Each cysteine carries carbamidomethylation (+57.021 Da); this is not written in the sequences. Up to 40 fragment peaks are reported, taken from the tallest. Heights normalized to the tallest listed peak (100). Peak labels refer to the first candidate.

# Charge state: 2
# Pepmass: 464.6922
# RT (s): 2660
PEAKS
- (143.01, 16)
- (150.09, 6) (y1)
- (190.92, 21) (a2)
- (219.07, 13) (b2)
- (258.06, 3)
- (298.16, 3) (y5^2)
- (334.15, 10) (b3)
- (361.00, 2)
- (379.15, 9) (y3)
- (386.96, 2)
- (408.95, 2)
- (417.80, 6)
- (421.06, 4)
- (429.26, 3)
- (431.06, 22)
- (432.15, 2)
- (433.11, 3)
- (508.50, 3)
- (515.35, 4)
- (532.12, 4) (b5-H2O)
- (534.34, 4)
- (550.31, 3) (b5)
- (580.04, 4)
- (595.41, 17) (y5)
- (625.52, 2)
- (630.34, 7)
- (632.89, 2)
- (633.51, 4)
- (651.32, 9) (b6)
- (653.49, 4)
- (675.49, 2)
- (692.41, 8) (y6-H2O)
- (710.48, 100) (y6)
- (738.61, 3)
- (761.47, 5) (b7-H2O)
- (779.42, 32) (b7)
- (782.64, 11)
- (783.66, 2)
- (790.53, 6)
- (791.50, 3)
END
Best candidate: SMDSETKM [99%]
Calculated mass: 927.3678 Da | Precursor error: +2.2 ppm | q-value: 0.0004 | Stretches of unproven order: S1-M2, S4-E5

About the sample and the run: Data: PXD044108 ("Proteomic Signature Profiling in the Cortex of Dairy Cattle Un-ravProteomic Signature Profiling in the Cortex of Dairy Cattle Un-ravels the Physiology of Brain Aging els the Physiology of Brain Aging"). Sample source (organism): Bos taurus. The protease here was trypsin. Instrument: LTQ Orbitrap, CID. MS2 resolution: low (0.5 m/z tolerance).